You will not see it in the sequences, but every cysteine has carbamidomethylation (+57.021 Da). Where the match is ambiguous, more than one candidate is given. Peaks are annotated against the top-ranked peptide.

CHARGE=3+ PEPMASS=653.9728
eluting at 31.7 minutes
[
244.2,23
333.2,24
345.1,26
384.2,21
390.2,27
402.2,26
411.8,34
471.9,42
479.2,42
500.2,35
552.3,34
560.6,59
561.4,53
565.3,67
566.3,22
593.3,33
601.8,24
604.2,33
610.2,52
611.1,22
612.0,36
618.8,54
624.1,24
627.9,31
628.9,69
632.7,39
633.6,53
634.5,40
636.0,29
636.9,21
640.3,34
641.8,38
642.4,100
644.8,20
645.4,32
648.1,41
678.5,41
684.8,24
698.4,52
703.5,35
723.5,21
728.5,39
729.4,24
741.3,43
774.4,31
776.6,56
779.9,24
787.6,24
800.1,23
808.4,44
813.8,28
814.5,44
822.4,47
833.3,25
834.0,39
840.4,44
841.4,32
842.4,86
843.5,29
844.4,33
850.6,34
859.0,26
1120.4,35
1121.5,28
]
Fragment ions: y2 +PK at 244.2; y3 +T at 345.1; y4 +G at 402.2; y5 +Y at 565.3; y6 +Y at 728.5; y7 +N at 842.4; y8++ +D at 479.2; y9 +Y at 1120.4; y9++ at 560.6; y10++ +V at 610.2; b5 at 640.3; b6 +T at 741.3; b7 +V at 840.4; b11++ at 698.4; b12++ +Y at 779.9; b13++ +G at 808.4; b14++ +T at 859.0; y4-H2O at 384.2; b6-H2O at 723.5; parent-H2O+++ at 648.1; y5 13C at 566.3; y6 13C at 729.4; y7 13C at 843.5; y9 13C at 1121.5
Potential peptides: {"YLEYATVYDNYYGTPK": "99%"}
Monoisotopic mass: 1958.8938 Da | Precursor error: +1.4 ppm | Share of listed intensity explained: 38% | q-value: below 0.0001 | Protein match: Guanylate kinase (gmk, A0AAC9QUD7) | Protein's organism: Eubacterium limosum | Order taken from the database: Y1-A5, P15-K16

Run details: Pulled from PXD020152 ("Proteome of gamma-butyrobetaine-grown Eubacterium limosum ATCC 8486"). Sample source (organism): Eubacterium limosum. Sample details: strain: ATCC 8486; genome: CP019962.1; material: cells; treatment: gamma-butyrobetaine as growth substrate; dose: 50 mM; medium: defined anaerobic low salt medium. Digested with trypsin. Spectra were acquired on Orbitrap Fusion. Fragment m/z values are accurate only to about 0.5.